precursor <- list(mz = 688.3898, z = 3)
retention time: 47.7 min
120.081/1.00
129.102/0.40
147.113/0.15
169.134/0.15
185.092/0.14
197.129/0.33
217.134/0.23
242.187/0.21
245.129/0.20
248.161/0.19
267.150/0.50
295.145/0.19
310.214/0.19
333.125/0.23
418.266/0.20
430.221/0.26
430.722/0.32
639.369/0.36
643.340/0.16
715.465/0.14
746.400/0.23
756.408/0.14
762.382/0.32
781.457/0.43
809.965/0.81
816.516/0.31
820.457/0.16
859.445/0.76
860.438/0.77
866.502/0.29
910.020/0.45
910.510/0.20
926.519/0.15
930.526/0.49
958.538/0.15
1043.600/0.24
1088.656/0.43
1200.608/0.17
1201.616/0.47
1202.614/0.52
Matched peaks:
y_1	147.113
y_2	248.161
y_4	418.266
y_7	715.465
y_8	816.516
y_10	1088.656
y_14²⁺	781.457
y_15²⁺	809.965
y_16²⁺	866.502
y_17²⁺	910.020
y_18²⁺	958.538
y_18³⁺	639.369
b_2	245.129
b_7	762.382
y_1-H2O	129.102
a_2	217.134
int. PS	185.092
immonium F	120.081
Likeliest peptide: FPSLGPYNVSK[+57.0215]TALLGLTK (confidence 0.75)

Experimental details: The sample analysed here came from Mus musculus. Peptides were generated by digestion with trypsin. Run on Orbitrap Fusion Lumos, fragmented with HCD.